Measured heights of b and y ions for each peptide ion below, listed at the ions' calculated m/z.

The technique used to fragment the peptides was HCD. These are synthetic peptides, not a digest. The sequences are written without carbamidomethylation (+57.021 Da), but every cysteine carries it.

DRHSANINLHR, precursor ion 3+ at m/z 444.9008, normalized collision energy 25
156.593	2	y2++
175.119	31	y1
213.135	3	y3++
248.617	15	b4++
270.156	3	y4++
272.135	4	b2
284.135	26	b5++
312.178	23	y2
326.698	16	y5++
341.157	87	b6++
397.699	31	b7++
409.194	10	b3
425.262	43	y3
454.720	37	b8++
462.754	3	y8++
496.226	9	b4
511.262	11	b9++
539.305	100	y4
567.263	25	b5
579.792	4	b10++
652.389	20	y5
681.306	75	b6
766.432	26	y6
794.390	5	b7
908.433	3	b8

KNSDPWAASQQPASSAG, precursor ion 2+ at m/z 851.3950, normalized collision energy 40
147.076	49	y2
234.108	12	y3
243.145	16	b2
321.140	18	y4
330.177	16	b3
435.709	10	b8++
445.204	100	b4
489.230	73	y6
542.257	14	b5
617.289	6	y7
728.336	33	b6
799.373	45	b7
870.410	34	b8
957.442	13	b9
974.454	7	y11
1085.501	13	b10
1213.560	15	b11

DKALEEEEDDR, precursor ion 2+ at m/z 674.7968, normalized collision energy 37
175.119	62	y1
244.129	38	b2
279.150	9	b5++
290.146	100	y2
315.166	46	b3
405.173	14	y3
408.193	1	b7++
428.250	8	b4
534.215	16	y4
557.293	2	b5
617.283	4	y10++
663.258	23	y5
686.336	1	b6
792.301	36	y6
815.378	1	b7
921.343	54	y7
944.421	1	b8
1034.427	59	y8
1059.448	1	b9
1105.464	66	y9

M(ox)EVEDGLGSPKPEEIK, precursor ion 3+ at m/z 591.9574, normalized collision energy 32
147.113	91	y1
260.197	84	y2
277.085	56	b2
376.154	31	b3
464.261	12	y8++
492.772	32	y9++
549.314	10	y10++
577.824	52	y11++
580.269	39	b11++
615.335	66	y5
635.338	61	y12++
699.859	100	y13++
749.393	88	y14++
813.915	19	y15++
840.483	61	y7
984.536	39	y9

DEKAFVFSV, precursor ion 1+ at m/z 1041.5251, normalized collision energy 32
205.118	6	y2
245.077	7	b2
352.187	10	y3
373.172	25	b3
444.209	100	b4
591.277	96	b5
690.346	83	b6
797.456	9	y7
837.414	30	b7
924.446	11	b8
926.498	8	y8